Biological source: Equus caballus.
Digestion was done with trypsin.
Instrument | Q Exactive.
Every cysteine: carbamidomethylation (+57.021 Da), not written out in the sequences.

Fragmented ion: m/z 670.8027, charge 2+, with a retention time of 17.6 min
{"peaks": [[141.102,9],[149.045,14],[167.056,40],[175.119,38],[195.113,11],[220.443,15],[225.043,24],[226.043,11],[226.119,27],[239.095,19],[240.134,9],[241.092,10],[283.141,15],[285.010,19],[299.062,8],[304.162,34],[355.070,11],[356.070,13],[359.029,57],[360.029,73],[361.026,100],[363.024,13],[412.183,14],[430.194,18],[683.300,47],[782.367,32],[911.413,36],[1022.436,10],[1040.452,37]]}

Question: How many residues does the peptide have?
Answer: It contains 11 residues.

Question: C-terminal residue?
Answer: Arginine [R].

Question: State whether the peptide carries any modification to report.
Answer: No, nothing to report.

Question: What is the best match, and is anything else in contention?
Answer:
  GDKEEVSYEER (confidence 99%)

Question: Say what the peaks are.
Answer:
  175.119 y1
  283.141 b3-H2O
  304.162 y2
  412.183 b4-H2O
  430.194 b4
  683.300 y5
  782.367 y6
  911.413 y7
  1022.436 y8-H2O
  1040.452 y8

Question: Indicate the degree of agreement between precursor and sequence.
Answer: The calculated value is m/z 670.8019, and the resulting error is +1.2 ppm.

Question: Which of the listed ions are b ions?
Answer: b4.